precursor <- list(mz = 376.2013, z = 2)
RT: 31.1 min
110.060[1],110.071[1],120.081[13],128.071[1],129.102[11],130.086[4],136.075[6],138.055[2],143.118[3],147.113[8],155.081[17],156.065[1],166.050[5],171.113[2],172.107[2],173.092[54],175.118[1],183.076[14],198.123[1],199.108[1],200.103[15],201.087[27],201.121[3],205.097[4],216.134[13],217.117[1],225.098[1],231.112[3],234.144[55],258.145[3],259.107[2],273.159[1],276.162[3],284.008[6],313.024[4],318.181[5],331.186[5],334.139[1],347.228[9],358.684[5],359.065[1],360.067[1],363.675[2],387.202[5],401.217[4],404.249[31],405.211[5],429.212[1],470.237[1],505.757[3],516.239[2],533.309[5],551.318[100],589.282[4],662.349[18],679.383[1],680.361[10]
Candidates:
1. AQ(deam)FGISK	99%
Formula: C34H54N8O11
Calculated mass: 750.3912 Da
Protein's organism: Homo sapiens
Fragment annotation:
m/z 120.081: imm. F
m/z 129.102: y(1)-H2O+
m/z 130.086: y(1)-NH3+
m/z 143.118: internal GI-CO
m/z 147.113: y(1)+
m/z 171.113: internal GI
m/z 173.092: a(2)+
m/z 183.076: b(2)-H2O+
m/z 201.087: b(2)+
m/z 201.121: internal IS
m/z 205.097: internal FG
m/z 216.134: y(2)-H2O+
m/z 217.117: y(2)-NH3+
m/z 234.144: y(2)+
m/z 258.145: internal GIS
m/z 276.162: y(5)++
m/z 318.181: internal FGI
m/z 334.139: internal Q(deam)FG
m/z 347.228: y(3)+
m/z 404.249: y(4)+
m/z 405.211: internal FGIS
m/z 533.309: y(5)-H2O+
m/z 551.318: y(5)+
m/z 662.349: y(6)-H2O+
m/z 680.361: y(6)+

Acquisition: The sample derives from Homo sapiens. Digestion protease: trypsin. Fragmentation used: HCD.